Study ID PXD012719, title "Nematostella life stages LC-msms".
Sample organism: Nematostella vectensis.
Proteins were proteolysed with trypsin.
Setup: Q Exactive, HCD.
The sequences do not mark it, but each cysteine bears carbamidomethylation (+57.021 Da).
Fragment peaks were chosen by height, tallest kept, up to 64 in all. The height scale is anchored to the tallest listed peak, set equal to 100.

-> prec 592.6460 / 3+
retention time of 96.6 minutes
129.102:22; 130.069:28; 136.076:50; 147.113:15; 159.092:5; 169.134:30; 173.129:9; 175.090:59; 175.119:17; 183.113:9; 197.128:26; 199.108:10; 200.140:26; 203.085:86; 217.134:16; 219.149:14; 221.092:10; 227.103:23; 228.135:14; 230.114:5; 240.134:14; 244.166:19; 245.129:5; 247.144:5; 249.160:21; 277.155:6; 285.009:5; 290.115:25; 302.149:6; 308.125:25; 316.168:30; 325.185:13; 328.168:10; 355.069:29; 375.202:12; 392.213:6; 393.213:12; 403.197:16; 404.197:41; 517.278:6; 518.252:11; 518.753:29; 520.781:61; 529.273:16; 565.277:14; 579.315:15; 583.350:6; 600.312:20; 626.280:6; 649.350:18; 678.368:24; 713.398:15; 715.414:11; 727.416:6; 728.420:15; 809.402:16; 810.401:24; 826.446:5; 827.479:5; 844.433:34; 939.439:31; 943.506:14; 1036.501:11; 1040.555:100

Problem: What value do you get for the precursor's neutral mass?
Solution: 1774.916 Da = 3 × (m/z − 1.00728).

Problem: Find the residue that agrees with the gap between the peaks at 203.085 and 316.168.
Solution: The residue matching the gap of 113.083 is leucine or isoleucine (L/I), residue mass 113.084.

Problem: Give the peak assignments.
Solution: 147.113: y_1, 392.213: y_4, 529.273: y_5, 600.312: y_6, 713.398: y_7, 844.433: y_8, 943.506: y_9, 1040.555: y_10, 520.781: y_10 2+, 649.350: y_13 2+, 203.085: b_2, 316.168: b_3, 129.102: y_1-H2O, 175.090: a_2, 169.134: internal-PV-CO, 197.128: internal-PV, 221.092: internal-YG, 249.160: internal-LY-CO, 277.155: internal-LY, 290.115: internal-YGS-H2O, 308.125: internal-YGS, 328.168: internal-PVM, 136.076: imm. Y

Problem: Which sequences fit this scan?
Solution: MALYGSIPVMLAHSASK [secure]